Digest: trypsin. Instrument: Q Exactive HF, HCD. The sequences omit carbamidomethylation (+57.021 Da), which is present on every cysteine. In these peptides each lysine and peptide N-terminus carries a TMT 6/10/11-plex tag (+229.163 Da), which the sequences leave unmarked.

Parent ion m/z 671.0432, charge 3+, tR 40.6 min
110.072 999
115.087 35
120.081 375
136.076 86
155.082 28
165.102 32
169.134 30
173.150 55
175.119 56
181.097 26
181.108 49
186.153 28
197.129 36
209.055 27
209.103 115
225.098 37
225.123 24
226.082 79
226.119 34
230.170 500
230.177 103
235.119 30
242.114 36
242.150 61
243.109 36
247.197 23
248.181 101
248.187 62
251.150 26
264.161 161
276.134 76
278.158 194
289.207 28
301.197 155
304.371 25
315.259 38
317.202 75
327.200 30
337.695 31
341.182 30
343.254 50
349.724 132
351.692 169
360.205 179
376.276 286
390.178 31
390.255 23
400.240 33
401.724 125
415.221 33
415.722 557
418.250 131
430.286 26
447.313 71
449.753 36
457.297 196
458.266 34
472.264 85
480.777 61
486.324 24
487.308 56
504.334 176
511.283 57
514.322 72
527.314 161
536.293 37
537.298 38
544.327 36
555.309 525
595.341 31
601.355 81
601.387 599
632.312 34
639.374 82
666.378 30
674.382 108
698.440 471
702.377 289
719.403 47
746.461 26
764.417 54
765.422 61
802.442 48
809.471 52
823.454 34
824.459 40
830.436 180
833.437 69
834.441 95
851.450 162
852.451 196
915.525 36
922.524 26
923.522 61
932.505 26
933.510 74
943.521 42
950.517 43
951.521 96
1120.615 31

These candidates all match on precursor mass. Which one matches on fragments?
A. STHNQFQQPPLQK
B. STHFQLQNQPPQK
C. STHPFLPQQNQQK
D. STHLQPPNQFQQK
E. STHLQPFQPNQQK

STHFQLQNQPPQK, listed as B. In terms of matched b and y ions, the counts are 6 for A, 17 for B, 6 for C, 7 for D and 6 for E.

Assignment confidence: 99%
Peak labels: imm(H) 110.072, imm(F) 120.081, int. QP 226.119, tag ion 230.170, int. QL 242.150, int. QN 243.109, int. FQ 276.134, b3^2+ 278.158, a1 289.207, y3^2+ 301.197, b1 317.202, y4^2+ 349.724, b4^2+ 351.692, y1 376.276, a2 390.255, b2-18 400.240, b5^2+ 415.722, b2 418.250, b6^2+ 472.264, y2-18 486.324, y2-17 487.308, y2 504.334, a3 527.314, b7^2+ 536.293, b3-18 537.298, b3 555.309, y3 601.387, a4 674.382, y4 698.440, b4 702.377, a5 802.442, y5-17 809.471, b5 830.436, a6 915.525, y6-17 923.522, b6 943.521